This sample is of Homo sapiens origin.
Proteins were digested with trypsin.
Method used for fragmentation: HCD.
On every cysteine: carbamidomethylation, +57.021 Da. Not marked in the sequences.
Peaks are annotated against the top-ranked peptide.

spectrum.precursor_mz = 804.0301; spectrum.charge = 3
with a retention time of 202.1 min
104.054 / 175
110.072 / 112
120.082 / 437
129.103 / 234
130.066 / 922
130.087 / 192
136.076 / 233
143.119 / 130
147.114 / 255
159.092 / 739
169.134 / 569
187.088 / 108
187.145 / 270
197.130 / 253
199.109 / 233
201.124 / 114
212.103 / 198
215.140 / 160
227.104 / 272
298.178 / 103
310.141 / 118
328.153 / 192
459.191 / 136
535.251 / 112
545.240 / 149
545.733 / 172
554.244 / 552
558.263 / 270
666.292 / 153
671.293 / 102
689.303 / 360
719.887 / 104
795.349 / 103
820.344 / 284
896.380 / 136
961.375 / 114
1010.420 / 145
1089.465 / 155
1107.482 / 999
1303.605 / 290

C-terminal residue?
Lysine (K).

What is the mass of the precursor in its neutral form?
2409.068 Da, obtained as 3 × (m/z − 1.00728).

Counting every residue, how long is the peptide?
20 residues.

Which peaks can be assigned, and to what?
[(147.114, "y_1"), (535.251, "y_4"), (666.292, "y_5"), (795.349, "y_6"), (896.380, "y_7"), (1010.420, "y_8"), (554.244, "y_9²⁺"), (227.104, "b_2"), (328.153, "b_3"), (459.191, "b_4"), (558.263, "b_5"), (689.303, "b_6"), (820.344, "b_7"), (1107.482, "b_9"), (1303.605, "b_11"), (129.103, "y_1-H2O"), (130.087, "y_1-NH3"), (545.240, "y_9-H2O²⁺"), (545.733, "y_9-NH3²⁺"), (310.141, "b_3-H2O"), (671.293, "b_6-H2O"), (1089.465, "b_9-H2O"), (199.109, "a_2"), (169.134, "int(PV-CO)"), (197.130, "int(PV)"), (212.103, "int(PN)"), (298.178, "int(TPV)"), (104.054, "immonium M"), (159.092, "immonium W")]

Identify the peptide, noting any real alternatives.
PETMVMMWTPVPNTEMSWDK 0.99